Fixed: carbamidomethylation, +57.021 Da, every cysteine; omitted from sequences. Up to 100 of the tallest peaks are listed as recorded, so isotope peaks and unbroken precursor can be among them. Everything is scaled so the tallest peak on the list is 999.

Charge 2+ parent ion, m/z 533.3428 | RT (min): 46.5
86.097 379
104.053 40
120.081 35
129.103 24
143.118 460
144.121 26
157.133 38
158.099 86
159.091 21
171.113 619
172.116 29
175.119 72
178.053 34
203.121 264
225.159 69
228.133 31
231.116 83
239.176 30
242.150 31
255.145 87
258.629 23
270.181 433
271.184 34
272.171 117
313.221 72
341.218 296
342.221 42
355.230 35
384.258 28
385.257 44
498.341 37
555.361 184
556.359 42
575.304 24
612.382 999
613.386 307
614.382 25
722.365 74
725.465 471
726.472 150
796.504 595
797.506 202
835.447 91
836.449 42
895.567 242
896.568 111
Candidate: AVVAIGGLLPR, probability 0.99
Modified residues: none | Error: +0.4 ppm | Intensity explained: 85% | Backbone bonds with an ion: 9 of 10 | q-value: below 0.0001 | Organism: Amycolatopsis mediterranei | Residues whose order the peaks leave open: A1-V2
Labelled peaks: 86.10: imm(L/I), 143.12: a2, 144.12: a2 13C, 171.11: b2, 172.12: b2 13C, 175.12: y1, 228.13: IGG internal, 242.15: AIG internal, 255.15: y2-NH3, 270.18: b3, 271.18: b3 13C, 272.17: y2, 313.22: a4, 341.22: b4, 342.22: b4 13C, 385.26: y3, 498.34: y4, 555.36: y5, 612.38: y6, 613.39: y6 13C, 725.47: y7, 726.47: y7 13C, 796.50: y8, 797.51: y8 13C, 895.57: y9, 896.57: y9 13C

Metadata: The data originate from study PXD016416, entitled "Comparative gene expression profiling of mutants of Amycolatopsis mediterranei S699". The analysed material came from Amycolatopsis mediterranei S699. The sample: material: cells. Enzyme: trypsin. MS instrument: Q Exactive.